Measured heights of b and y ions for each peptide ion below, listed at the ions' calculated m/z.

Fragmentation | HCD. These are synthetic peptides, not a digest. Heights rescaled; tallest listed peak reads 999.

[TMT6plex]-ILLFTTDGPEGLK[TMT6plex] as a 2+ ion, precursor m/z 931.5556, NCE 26
343.25 -> 250 b1
376.28 -> 200 y1
456.34 -> 240 b2
489.36 -> 30 y2
546.38 -> 170 y3
569.42 -> 350 b3
716.49 -> 260 b4
772.48 -> 90 y5
817.54 -> 150 b5
829.50 -> 999 y6
918.59 -> 70 b6
944.53 -> 110 y7
1033.61 -> 819 b7
1045.57 -> 160 y8
1090.63 -> 80 b8
1146.62 -> 240 y9
1293.69 -> 270 y10
1316.73 -> 100 b10
1373.75 -> 20 b11
1406.77 -> 120 y11
1486.84 -> 90 b12
1519.86 -> 150 y12

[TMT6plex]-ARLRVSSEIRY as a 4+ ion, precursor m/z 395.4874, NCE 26
182.08 -> 373 y1
229.16 -> 119 b2++
304.87 -> 119 b6+++
338.18 -> 403 y2
376.89 -> 910 b8+++
414.59 -> 149 b9+++
451.27 -> 999 y3
561.82 -> 179 y9++
564.84 -> 462 b8++
580.31 -> 388 y4
621.38 -> 119 b9++
667.34 -> 298 y5
754.37 -> 89 y6

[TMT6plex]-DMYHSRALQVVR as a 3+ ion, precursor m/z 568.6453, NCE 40
175.12 -> 999 y1
274.19 -> 50 y2
345.20 -> 190 b1
373.26 -> 70 y3
388.68 -> 70 b4++
432.20 -> 20 b5++
464.79 -> 30 y8++
476.24 -> 220 b2
501.31 -> 80 y4
510.25 -> 60 b6++
545.77 -> 60 b7++
602.31 -> 180 b8++
614.40 -> 120 y5
639.30 -> 390 b3
666.34 -> 559 b9++
680.37 -> 340 y11++
685.44 -> 230 y6
715.87 -> 110 b10++
765.41 -> 110 b11++

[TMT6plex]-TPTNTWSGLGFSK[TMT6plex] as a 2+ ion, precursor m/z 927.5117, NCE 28
331.22 -> 999 b1
376.28 -> 190 y1
463.31 -> 200 y2
529.32 -> 60 b3
610.38 -> 80 y3
643.36 -> 100 b4
667.40 -> 360 y4
744.41 -> 160 b5
762.41 -> 430 y12++
780.48 -> 80 y5
837.50 -> 200 y6
924.54 -> 320 y7
930.49 -> 140 b6
1017.52 -> 120 b7
1074.54 -> 50 b8
1110.61 -> 170 y8
1187.63 -> 110 b9
1211.66 -> 80 y9
1244.65 -> 50 b10
1325.71 -> 50 y10
1391.72 -> 50 b11
1478.75 -> 50 b12
1523.81 -> 529 y12

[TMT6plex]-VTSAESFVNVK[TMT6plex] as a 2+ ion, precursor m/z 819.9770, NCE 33
329.24 -> 774 b1
376.28 -> 999 y1
430.29 -> 375 b2
475.34 -> 300 y2
517.32 -> 225 b3
588.36 -> 325 b4
589.39 -> 649 y3
688.46 -> 325 y4
717.40 -> 375 b5
804.43 -> 300 b6
835.52 -> 175 y5
922.56 -> 350 y6
951.50 -> 275 b7
1050.57 -> 375 b8
1051.60 -> 250 y7
1122.64 -> 150 y8
1164.61 -> 300 b9
1209.67 -> 175 y9
1263.68 -> 200 b10
1310.72 -> 475 y10

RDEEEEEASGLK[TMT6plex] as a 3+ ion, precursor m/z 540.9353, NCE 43
245.18 -> 20 y2++
272.14 -> 90 b2
376.28 -> 999 y1
401.18 -> 110 b3
489.36 -> 250 y2
530.22 -> 210 b4
546.38 -> 400 y3
633.41 -> 270 y4
659.26 -> 330 b5
704.45 -> 60 y5
788.31 -> 340 b6
917.35 -> 210 b7
988.39 -> 20 b8
1132.44 -> 20 b10

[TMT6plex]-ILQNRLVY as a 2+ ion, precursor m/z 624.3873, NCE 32
182.08 -> 80 y1
281.15 -> 100 y2
343.25 -> 470 b1
427.77 -> 649 b5++
456.34 -> 250 b2
484.32 -> 300 b6++
533.85 -> 999 b7++
584.40 -> 210 b3
664.38 -> 70 y5
698.44 -> 80 b4
792.44 -> 110 y6
905.52 -> 480 y7

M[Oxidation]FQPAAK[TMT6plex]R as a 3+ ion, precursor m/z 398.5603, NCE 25
175.12 -> 60 y1
295.11 -> 30 b2
302.21 -> 30 y3++
337.73 -> 50 y4++
386.26 -> 999 y5++
423.17 -> 30 b3
450.28 -> 390 y6++
523.82 -> 250 y7++
771.50 -> 10 y5

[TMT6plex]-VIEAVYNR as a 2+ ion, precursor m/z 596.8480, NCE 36
175.12 -> 450 y1
289.16 -> 60 y2
329.24 -> 430 b1
442.32 -> 180 b2
452.23 -> 90 y3
551.29 -> 60 y4
571.37 -> 519 b3
622.33 -> 470 y5
642.40 -> 999 b4
741.47 -> 809 b5
751.37 -> 260 y6
864.46 -> 649 y7
904.53 -> 170 b6